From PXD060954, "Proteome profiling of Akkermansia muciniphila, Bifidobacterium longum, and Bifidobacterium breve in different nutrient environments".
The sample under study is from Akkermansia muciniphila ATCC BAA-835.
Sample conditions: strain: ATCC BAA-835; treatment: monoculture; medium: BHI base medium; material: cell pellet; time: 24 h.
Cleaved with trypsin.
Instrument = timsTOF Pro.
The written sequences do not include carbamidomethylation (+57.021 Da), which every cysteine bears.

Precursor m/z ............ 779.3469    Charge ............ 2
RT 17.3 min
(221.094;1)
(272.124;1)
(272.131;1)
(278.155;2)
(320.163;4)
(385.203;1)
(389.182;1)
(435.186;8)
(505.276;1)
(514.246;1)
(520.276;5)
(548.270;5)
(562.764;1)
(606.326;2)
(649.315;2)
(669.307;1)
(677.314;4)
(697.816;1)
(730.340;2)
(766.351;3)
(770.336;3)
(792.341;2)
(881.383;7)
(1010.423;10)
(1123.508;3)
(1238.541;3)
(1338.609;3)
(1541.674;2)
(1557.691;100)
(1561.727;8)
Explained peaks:
278.155 y2 +MK
505.276 y4 +NI
606.326 y5 +T
766.351 y6 +C
881.383 y7 +D
1010.423 y8 +E
1123.508 y9 +L
1238.541 y10 +D
669.307 y11^2+ +V
697.816 y12^2+ +G
221.094 b2 +YG
320.163 b3 +V
435.186 b4 +D
548.270 b5 +L
677.314 b6 +E
792.341 b7 +D
520.276 a5
649.315 a6
770.336 p-18^2+
1557.691 p
272.124 internal GVD
Peptide candidates: {"YGVDLEDCTNIMK": "secure, 99%"}
Calculated mass: 1556.6851 Da
Intensity explained: 89%
Bonds covered: 10 of 12
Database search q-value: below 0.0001
Organism: Akkermansia muciniphila
Measured neutral mass: 1556.679 Da